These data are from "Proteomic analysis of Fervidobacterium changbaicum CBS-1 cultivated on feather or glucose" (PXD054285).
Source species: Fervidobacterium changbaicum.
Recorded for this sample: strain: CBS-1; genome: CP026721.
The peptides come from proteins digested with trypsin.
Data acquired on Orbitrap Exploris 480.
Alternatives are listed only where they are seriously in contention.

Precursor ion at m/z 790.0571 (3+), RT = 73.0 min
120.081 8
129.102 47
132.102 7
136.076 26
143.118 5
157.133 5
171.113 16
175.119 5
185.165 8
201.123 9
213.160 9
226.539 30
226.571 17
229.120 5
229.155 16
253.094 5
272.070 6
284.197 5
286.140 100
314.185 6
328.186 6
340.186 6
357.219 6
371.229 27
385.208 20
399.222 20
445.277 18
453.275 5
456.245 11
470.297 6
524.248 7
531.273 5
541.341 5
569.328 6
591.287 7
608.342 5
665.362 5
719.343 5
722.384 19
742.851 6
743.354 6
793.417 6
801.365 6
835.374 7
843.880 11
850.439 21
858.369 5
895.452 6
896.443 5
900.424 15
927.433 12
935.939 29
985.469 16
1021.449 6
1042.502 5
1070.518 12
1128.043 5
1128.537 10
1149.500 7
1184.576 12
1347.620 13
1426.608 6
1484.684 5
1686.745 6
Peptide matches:
- IGDLVAISDHYNGYGAGGYKGGAL	99%
Modifications: none
Molecular formula: C106H158N28O34
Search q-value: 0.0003
Source protein: DUF4438 domain-containing protein (CBS1_09880, A0AAE5XDD6)
Residues: 225-248
Protein's organism: Fervidobacterium changbaicum
Measured neutral mass: 2367.149 Da
Peptide ends: one end was not made by the enzyme
Ion assignments:
120.081 8 ?
129.102 47 ?
132.102 7 y1
136.076 26 immonium Y
143.118 5 a2
157.133 5 ?
171.113 16 b2
175.119 5 ?
185.165 8 int LV-CO
201.123 9 int IS
213.160 9 int LV
226.539 30 ?
226.571 17 ?
229.120 5 int DL
229.155 16 ?
253.094 5 int DH
272.070 6 ?
284.197 5 int LVA
286.140 100 b3
314.185 6 ?
328.186 6 int DLV
340.186 6 ?
357.219 6 ?
371.229 27 a4
385.208 20 int GDLV
399.222 20 b4
445.277 18 y5
453.275 5 ?
456.245 11 ?
470.297 6 ?
524.248 7 ?
531.273 5 ?
541.341 5 ?
569.328 6 b6
591.287 7 ?
608.342 5 y6
665.362 5 y7
719.343 5 ?
722.384 19 y8
742.851 6 y15 2+
743.354 6 y15 2+ 13C
793.417 6 y9
801.365 6 ?
835.374 7 y17-NH3 2+
843.880 11 y17 2+
850.439 21 y10
858.369 5 ?
895.452 6 ?
896.443 5 ?
900.424 15 y18 2+
927.433 12 y19-NH3 2+
935.939 29 y19 2+
985.469 16 y20 2+
1021.449 6 ?
1042.502 5 ?
1070.518 12 y12
1128.043 5 y23 2+
1128.537 10 y23 2+ 13C
1149.500 7 ?
1184.576 12 b11
1347.620 13 y14
1426.608 6 ?
1484.684 5 y15
1686.745 6 y17